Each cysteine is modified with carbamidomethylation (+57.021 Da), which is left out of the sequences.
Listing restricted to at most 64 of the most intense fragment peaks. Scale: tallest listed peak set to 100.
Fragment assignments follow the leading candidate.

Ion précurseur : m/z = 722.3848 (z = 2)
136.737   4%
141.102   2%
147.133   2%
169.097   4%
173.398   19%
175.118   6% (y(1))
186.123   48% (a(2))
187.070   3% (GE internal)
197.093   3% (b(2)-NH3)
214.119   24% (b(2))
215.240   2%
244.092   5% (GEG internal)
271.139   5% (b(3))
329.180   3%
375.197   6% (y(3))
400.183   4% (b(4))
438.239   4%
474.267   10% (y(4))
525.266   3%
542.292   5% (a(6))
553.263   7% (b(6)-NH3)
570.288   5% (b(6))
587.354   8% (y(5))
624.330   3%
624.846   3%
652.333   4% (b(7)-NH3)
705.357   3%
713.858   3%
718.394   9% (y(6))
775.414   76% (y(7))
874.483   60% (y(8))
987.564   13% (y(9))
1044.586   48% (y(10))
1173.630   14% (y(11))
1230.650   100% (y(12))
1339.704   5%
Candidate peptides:
1. NVGEGLVGMIVAER, near certain, 99%
Matched intensity: 88% | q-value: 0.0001 | Protein match: DNA polymerase III subunit alpha (dnaE, A0A0D8FRC1) | Observed mass: 1442.755 Da | Order not shown by the fragments: N1-V2, A12-E13

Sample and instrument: Species: Ferrimicrobium acidiphilum DSM 19497. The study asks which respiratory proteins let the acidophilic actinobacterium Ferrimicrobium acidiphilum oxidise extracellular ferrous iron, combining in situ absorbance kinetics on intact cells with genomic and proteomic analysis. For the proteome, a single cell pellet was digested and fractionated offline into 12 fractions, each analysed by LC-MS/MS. Conditions of this sample: run type: fraction series; strain: DSM 19497; material: cells; fraction: basic reverse phase fraction 11. The sample was digested using trypsin. How were the spectra acquired? On Orbitrap Fusion, using HCD.